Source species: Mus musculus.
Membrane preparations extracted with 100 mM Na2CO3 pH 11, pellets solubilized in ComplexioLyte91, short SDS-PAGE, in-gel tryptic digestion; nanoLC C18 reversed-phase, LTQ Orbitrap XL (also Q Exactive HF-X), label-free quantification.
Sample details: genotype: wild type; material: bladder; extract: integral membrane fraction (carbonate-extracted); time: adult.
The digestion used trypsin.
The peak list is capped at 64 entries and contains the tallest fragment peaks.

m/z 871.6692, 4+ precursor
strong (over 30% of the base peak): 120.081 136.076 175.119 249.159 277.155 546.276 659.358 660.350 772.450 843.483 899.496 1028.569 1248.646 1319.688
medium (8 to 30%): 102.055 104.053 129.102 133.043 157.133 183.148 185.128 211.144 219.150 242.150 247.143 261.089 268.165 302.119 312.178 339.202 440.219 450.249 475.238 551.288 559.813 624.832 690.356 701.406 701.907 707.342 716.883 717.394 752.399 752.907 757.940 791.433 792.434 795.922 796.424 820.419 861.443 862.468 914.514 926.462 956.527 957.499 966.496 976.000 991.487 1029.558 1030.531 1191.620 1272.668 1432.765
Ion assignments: y1 +R (175.119), y2 +H (312.178), y3 +Y (475.238), y4 +A (546.276), y5 +L (659.358), y6 +L (772.450), y7 +A (843.483), y8 +A (914.514), y9 +N (1028.569), y10 +Y (1191.620), y11 +G (1248.646), y11^2+ (624.832), y12 +A (1319.688), y12^2+ (660.350), y13 +I (1432.765), y13^2+ (716.883), y14^2+ +A (752.399), y15^2+ +S (795.922), y16^2+ +M (861.443), y18^2+ +ME (991.487), b2 +LY (277.155), b3 +Y (440.219), b8 (966.496), b6-NH3 (707.342), b7-NH3 (820.419), a2 (249.159), int(AI-CO) (157.133), int(AI) (185.128), int(IAG) (242.150), int(ME) (261.089), imm E (102.055), imm M (104.053), imm F (120.081), imm C(cam) (133.043), imm Y (136.076), y14^2+ iso1 (752.907), y15^2+ iso1 (796.424)
Peptide candidates:
1. LYYLNGIEFAASC(+57.02)MEMSAIAGYNAALLAYHR, 99%
PTMs: carbamidomethylation on C13
Chemical formula: C157H235N39O45S3
Matched intensity: 68%
Cleavages seen: 20 of 30
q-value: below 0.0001
Source protein: Prenylcysteine oxidase 1 (Pcyox1, Q9CQF9)
Protein positions: 454-484
Neutral mass: 3482.648 Da
Stretches of unproven order: L1-Y2, L4-E8, F9-C13, M14-E15